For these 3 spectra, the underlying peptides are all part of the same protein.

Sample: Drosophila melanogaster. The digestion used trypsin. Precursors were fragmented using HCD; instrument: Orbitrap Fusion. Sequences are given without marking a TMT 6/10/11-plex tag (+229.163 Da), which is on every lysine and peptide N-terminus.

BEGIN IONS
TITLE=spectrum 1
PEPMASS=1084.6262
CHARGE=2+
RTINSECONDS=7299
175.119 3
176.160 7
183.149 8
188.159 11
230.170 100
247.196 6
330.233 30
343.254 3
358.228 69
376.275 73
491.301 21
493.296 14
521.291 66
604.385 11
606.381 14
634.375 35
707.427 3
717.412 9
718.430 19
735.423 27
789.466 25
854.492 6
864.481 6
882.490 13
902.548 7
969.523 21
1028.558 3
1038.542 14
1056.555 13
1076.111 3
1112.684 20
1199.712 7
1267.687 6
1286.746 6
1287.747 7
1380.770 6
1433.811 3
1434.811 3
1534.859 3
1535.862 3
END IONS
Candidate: QYITFSSPLLANIDK [confident, 99%]
What each peak is:
* 376.275 = y1
* 491.301 = y2
* 604.385 = y3
* 718.430 = y4
* 789.466 = y5
* 902.548 = y6
* 1112.684 = y8
* 1199.712 = y9
* 1286.746 = y10
* 1433.811 = y11
* 717.412 = y11 2+
* 1534.859 = y12
* 358.228 = b1
* 521.291 = b2
* 634.375 = b3
* 735.423 = b4
* 882.490 = b5
* 969.523 = b6
* 1056.555 = b7
* 864.481 = b5-H2O
* 1038.542 = b7-H2O
* 330.233 = a1
* 493.296 = a2
* 606.381 = a3
* 707.427 = a4
* 854.492 = a5
* 1028.558 = a7
* 1076.111 = parent-NH3 2+
* 230.170 = intact tag
* 1287.747 = y10 isotope
* 1434.811 = y11 isotope
* 1535.862 = y12 isotope

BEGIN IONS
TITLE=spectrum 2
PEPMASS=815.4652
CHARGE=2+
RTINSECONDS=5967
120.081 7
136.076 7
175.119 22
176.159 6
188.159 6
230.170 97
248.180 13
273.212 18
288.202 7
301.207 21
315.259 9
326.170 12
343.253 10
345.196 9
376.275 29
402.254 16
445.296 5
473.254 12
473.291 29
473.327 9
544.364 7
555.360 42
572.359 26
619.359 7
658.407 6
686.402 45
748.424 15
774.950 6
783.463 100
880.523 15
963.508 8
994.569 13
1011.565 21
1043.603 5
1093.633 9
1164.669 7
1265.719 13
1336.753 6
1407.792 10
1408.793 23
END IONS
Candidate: ATAVNPIDLAM[Oxidation]LR [confident, 99%]
What each peak is:
* 175.119 = y1
* 288.202 = y2
* 619.359 = y5
* 301.207 = b1
* 402.254 = b2
* 473.291 = b3
* 572.359 = b4
* 686.402 = b5
* 1011.565 = b8
* 555.360 = y5-CH4SO
* 880.523 = y8-CH4SO
* 994.569 = y9-CH4SO
* 1093.633 = y10-CH4SO
* 1164.669 = y11-CH4SO
* 1265.719 = y12-CH4SO
* 273.212 = a1
* 445.296 = a3
* 544.364 = a4
* 658.407 = a5
* 783.463 = parent-CH4SO 2+
* 326.170 = int(PID)
* 230.170 = intact tag

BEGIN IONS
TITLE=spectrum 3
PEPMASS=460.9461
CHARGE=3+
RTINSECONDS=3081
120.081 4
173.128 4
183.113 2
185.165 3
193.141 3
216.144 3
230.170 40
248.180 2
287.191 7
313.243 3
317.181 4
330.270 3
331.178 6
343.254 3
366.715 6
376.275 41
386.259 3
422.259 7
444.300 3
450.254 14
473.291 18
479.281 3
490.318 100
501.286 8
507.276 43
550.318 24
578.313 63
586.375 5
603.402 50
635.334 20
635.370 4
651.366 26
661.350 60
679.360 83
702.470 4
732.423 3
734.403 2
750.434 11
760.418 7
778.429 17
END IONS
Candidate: GYGATVLNK [confident, 99%]
What each peak is:
* 376.275 = y1
* 490.318 = y2
* 603.402 = y3
* 702.470 = y4
* 287.191 = b1
* 450.254 = b2
* 507.276 = b3
* 578.313 = b4
* 679.360 = b5
* 778.429 = b6
* 473.291 = y2-NH3
* 586.375 = y3-NH3
* 661.350 = b5-H2O
* 760.418 = b6-H2O
* 422.259 = a2
* 479.281 = a3
* 550.318 = a4
* 651.366 = a5
* 750.434 = a6
* 230.170 = intact tag

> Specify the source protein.
NAD(P)H oxidoreductase RTN4IP1, mitochondrial (Rtn4ip1, Q8IPZ3).

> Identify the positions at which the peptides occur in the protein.
ATAVNPIDLAMLR (89-101), GYGATVLNK (102-110), QYITFSSPLLANIDK (307-321).

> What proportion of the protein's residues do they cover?
Sequence coverage is 9% (37 of 413 residues).